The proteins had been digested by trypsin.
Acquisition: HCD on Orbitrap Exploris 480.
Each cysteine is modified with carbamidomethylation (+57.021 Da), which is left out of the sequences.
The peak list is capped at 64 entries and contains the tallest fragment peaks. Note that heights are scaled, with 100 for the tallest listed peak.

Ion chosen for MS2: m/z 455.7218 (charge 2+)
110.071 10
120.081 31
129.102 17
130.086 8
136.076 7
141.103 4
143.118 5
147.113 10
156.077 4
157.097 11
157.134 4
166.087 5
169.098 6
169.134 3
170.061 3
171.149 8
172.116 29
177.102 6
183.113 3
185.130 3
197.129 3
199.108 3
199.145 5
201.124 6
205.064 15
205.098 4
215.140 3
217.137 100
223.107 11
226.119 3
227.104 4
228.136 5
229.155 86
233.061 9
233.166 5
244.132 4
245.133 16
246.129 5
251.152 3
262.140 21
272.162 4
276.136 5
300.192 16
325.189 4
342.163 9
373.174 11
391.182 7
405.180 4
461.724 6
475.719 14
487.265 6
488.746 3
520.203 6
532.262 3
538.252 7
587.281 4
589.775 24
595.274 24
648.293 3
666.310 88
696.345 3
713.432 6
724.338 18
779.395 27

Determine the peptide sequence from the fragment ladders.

The precursor at m/z 455.7218 with charge 2+ has a neutral mass of 909.429 Da.

From the C-terminus, the y series, with water plus one proton (19.018) as its origin:
y1 147.113: +128.095 = K
y2 262.140: +115.027 = D
y3 391.182: +129.042 = E
y4 538.252: +147.070 = F
y5 595.274: +57.022 = G
y6 666.310: +71.036 = A
y7 779.395: +113.085 = L/I
Gap between the last y ion and the whole peptide (MH+): 131.04 = M

For the matched peptide, MLAGFEDK, the calculated mass is 909.427 Da. Telling L from I takes more than these masses.

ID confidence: very strong, 99%
Assigned peaks: a2 217.137 | y6 666.310 | immonium F 120.081 | y7 779.395 | y5 595.274 | y2 262.140 | y1-H2O 129.102 | b2 245.133 | y3-H2O 373.174 | y1 147.113 | y1-NH3 130.086 | y3 391.182 | y4 538.252 | internal-GF-CO 177.102 | internal-AGF 276.136 | internal-AGFE 405.180 | y2-H2O 244.132 | internal-GF 205.098 | internal-LA-CO 157.134 | internal-LA 185.130